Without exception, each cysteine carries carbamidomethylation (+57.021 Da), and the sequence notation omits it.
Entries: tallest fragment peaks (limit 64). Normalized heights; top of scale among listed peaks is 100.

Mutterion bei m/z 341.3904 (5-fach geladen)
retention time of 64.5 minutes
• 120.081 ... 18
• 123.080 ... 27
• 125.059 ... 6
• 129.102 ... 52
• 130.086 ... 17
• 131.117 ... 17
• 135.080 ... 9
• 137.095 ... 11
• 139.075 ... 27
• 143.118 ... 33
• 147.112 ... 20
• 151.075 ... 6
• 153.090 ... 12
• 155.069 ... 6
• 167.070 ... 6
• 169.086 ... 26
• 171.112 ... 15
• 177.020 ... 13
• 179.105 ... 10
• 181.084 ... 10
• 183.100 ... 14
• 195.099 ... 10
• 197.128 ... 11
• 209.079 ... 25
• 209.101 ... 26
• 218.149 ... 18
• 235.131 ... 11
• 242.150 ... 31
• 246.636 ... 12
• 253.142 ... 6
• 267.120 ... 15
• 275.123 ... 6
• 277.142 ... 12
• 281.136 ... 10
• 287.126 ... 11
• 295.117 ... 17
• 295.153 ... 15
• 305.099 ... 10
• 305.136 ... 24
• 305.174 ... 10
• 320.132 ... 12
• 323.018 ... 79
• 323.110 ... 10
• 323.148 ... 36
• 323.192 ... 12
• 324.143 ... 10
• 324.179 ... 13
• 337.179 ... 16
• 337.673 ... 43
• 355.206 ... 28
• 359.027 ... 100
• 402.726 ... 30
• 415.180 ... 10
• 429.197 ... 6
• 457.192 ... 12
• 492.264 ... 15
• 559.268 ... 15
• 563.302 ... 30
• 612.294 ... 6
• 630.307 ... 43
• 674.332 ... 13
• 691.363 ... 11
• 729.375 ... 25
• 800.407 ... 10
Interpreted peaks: 129.102 (y1-H2O+); 630.307 (b6+); 337.673 (y6-NH3++); 242.150 (int AVA); 563.302 (y5+); 402.726 (y7++); 355.206 (y3+); 729.375 (b7+); 147.112 (y1+); 218.149 (y2+); 130.086 (y1-NH3+); 492.264 (y4+); 559.268 (b5+); 674.332 (y6-NH3+); 246.636 (y4++); 691.363 (y6+); 415.180 (int VDEA); 800.407 (b8+); 612.294 (b6-H2O+)
Leading candidate: SKVDEAVAVLQAHHAK - secure
Modified residues: none
Chemical formula: C74H123N23O23
Intensity explained: 35%
Cleavages seen: 11 of 15
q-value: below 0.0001
Stretches of unproven order: S1-E5

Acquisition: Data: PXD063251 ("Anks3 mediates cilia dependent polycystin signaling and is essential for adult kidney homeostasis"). Species of origin: Mus musculus. Conditions of this sample: strain: Pkd1 flox/flox; Pax8rtTA; TetOCre; material: primary kidney cell culture; extract: anti-Anks3 immunoprecipitate, 75 kDa gel band. The digest was prepared with trypsin. These spectra were measured on Q Exactive Plus.